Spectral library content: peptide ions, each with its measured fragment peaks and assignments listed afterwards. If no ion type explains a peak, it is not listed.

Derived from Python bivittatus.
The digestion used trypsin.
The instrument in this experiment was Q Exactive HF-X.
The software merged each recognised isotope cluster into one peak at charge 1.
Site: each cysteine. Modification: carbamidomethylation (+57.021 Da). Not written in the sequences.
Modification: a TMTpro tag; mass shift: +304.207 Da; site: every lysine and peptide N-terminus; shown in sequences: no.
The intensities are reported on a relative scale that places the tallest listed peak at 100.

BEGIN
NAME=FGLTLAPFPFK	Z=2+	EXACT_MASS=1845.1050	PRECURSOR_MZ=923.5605
120.081 | 22 "Imm-F"
305.214 | 20 "whole tag"
424.288 | 8 "a1"
451.319 | 53 "y1"
452.283 | 20 "b1"
509.304 | 13 "b2"
594.394 | 9 "a3"
598.389 | 5 "y2"
622.388 | 22 "b3"
695.441 | 100 "y3"
705.425 | 9 "b4-H2O"
723.435 | 42 "b4"
808.523 | 6 "a5"
818.509 | 13 "b5-H2O"
836.519 | 33 "b5"
842.510 | 7 "y4"
907.557 | 59 "b6"
939.562 | 66 "y5"
1010.599 | 21 "y6"
1123.684 | 11 "y7"
1151.675 | 12 "b8"
1224.732 | 7 "y8"
END
Confidence in the match: 0.99